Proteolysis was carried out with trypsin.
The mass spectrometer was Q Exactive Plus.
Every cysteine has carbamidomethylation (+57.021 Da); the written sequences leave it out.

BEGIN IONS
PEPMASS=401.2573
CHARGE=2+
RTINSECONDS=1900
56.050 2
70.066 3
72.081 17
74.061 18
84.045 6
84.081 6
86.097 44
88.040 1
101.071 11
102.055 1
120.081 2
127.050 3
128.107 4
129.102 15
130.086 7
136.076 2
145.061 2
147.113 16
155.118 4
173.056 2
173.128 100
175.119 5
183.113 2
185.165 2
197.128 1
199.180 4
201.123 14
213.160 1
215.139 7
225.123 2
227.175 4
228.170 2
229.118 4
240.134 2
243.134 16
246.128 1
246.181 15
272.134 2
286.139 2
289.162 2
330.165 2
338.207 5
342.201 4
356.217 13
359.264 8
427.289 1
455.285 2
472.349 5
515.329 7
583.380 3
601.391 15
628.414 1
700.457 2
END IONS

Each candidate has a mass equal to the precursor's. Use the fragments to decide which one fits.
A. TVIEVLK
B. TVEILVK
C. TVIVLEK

B
b and y ion matches: 5 for A, 8 for B and 4 for C.

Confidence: 0.99
Annotated peaks: y1 (147.113) | y2 (246.181) | y3 (359.264) | y4 (472.349) | y5 (601.391) | y6 (700.457) | b2 (201.123) | b3 (330.165) | y1-18 (129.102) | y1-17 (130.086) | y2-18 (228.170) | y5-18 (583.380) | b2-18 (183.113) | a1 (74.061) | a2 (173.128) | int(LV-28) (185.165) | int(IL-28) (199.180) | int(LV) (213.160) | int(EI-28) (215.139) | int(EI-18) (225.123) | int(IL) (227.175) | int(VE) (229.118) | int(EI) (243.134) | int(EIL-18) (338.207) | int(VEI) (342.201) | int(EIL) (356.217) | int(VEIL) (455.285) | imm. V (72.081) | imm. E-18 (84.045) | imm. K-17 (84.081) | imm. L/I (86.097) | imm. E (102.055)